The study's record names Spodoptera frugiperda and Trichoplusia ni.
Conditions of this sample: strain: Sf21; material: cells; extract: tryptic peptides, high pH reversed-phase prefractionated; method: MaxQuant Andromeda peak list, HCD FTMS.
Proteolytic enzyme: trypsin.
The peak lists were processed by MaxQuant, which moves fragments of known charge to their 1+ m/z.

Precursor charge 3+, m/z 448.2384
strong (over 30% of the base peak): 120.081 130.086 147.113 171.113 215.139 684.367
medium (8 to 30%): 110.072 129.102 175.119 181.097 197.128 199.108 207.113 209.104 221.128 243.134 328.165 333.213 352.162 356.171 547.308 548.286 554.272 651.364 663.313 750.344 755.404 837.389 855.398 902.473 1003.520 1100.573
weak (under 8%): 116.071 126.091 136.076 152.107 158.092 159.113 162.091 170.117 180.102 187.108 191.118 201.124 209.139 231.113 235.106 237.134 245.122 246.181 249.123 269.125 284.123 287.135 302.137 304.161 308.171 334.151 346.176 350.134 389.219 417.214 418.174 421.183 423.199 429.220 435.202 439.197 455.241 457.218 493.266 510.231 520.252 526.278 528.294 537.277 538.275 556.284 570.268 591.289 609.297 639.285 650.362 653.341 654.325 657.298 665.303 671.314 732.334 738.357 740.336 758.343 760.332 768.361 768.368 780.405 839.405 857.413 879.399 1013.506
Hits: {"LEPTFAHVDSVK": "99%"}
Modified residues: none | Elemental formula: C61H95N15O19 | Theoretical neutral mass: 1341.6929 Da | Order taken from the database: L1-E2, V8-D9
Interpreted peaks: 120.08: imm F; 215.14: a2; 684.37: y6; 147.11: y1; 171.11: int(PT-CO); 130.09: y1-NH3; 755.40: y7; 243.13: b2; 902.47: y8; 1003.52: y9; 110.07: imm H; 129.10: y1-H2O; 199.11: int(PT); 181.10: int(PT-H2O); 333.21: y3; 221.13: int(TF-CO); 547.31: y5; 554.27: int(PTFAH); 356.17: int(FAH); 1100.57: y10; 328.17: int(PTF-H2O); 352.16: int(HVD); 209.10: int(AH); 249.12: int(TF); 237.13: int(HV); 346.18: int(PTF); 423.20: int(AHVD); 457.22: int(TFAH); 308.17: int(AHV); 246.18: y2; 455.24: int(FAHV); 284.12: int(VDS-H2O); 417.21: int(PTFA); 159.11: int(SV-CO); 209.14: int(HV-CO); 653.34: int(PTFAHV); 302.14: int(VDS); 187.11: int(SV); 231.11: int(TF-H2O)